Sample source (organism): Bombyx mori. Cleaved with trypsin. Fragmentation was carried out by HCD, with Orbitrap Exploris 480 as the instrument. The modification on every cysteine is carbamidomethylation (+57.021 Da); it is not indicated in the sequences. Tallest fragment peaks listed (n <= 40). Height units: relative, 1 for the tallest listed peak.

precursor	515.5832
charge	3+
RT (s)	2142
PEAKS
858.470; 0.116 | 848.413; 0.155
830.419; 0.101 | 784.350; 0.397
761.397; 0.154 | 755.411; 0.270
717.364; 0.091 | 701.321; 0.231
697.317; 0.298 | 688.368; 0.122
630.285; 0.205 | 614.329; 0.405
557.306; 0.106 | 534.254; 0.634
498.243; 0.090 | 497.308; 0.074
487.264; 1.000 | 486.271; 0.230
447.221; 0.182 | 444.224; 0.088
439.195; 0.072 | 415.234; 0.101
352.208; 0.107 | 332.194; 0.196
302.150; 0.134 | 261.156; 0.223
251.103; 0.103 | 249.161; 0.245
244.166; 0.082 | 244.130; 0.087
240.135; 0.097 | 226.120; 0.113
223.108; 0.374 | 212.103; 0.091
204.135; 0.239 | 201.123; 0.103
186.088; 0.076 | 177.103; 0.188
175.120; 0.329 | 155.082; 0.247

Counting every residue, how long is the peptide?
It has 15 residues.

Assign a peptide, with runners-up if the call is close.
KTGQAAGFSYSDANK
How sure: 99%

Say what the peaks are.
- y5, 534.254
- b7, 614.329
- y7, 784.350
- internal SY-CO, 223.108
- y6, 697.317
- b5, 486.271
- y2, 261.156
- y3, 332.194
- y4, 447.221
- b8, 761.397
- b6, 557.306
- internal SY, 251.103
- b4, 415.234
- b9-H2O, 830.419
- y2-NH3, 244.130
- internal GQ, 186.088

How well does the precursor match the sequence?
From the calculated m/z, 515.5828, an error of +0.7 ppm follows.

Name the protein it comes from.
Mitochondrial cytochrome c (cytc, B5AFH2), residues 44 to 58.

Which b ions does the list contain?
b4, b5, b6, b7 and b8.

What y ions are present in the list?
y2, y3, y4, y5, y6 and y7.